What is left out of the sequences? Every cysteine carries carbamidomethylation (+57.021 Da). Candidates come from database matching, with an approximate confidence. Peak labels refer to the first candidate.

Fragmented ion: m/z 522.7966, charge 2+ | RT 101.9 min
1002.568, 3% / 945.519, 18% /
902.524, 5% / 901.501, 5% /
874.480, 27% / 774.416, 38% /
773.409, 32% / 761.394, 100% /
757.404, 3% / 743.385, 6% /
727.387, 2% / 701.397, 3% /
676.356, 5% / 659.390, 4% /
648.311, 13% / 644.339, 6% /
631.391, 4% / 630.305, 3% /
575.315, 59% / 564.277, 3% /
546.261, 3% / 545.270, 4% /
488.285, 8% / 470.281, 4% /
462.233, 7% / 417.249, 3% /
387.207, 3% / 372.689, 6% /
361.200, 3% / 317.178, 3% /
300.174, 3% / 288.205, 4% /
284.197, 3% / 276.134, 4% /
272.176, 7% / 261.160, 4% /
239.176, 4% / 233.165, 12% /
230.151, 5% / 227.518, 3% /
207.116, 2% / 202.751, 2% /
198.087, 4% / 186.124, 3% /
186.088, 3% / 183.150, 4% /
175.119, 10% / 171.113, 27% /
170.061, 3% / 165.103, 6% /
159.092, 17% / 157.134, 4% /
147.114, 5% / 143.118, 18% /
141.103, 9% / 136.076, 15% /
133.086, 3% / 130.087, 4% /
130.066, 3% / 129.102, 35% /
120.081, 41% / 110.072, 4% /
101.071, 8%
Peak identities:
- 143.118: a2
- 159.092: imm(W)
- 171.113: b2
- 272.176: int(IW-CO)
- 284.197: b3
- 288.205: y2
- 300.174: int(IW)
- 372.689: y6-NH3++
- 417.249: y3
- 470.281: b4
- 488.285: y4
- 575.315: y5
- 743.385: y6-H2O
- 761.394: y6
- 874.480: y7
- 945.519: y8
Best hit: VAIWSAERI
Est. probability: 0.99
Modified residues: none | Intensity explained: 47% | Backbone bonds with an ion: 7 of 8 | Residues the ladder does not order: R8-I9

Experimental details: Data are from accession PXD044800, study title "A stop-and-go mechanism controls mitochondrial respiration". Organism: Saccharomyces cerevisiae. Sample details: material: mitochondria. Proteins were subjected to digestion with trypsin. The instrument was Orbitrap Exploris 480.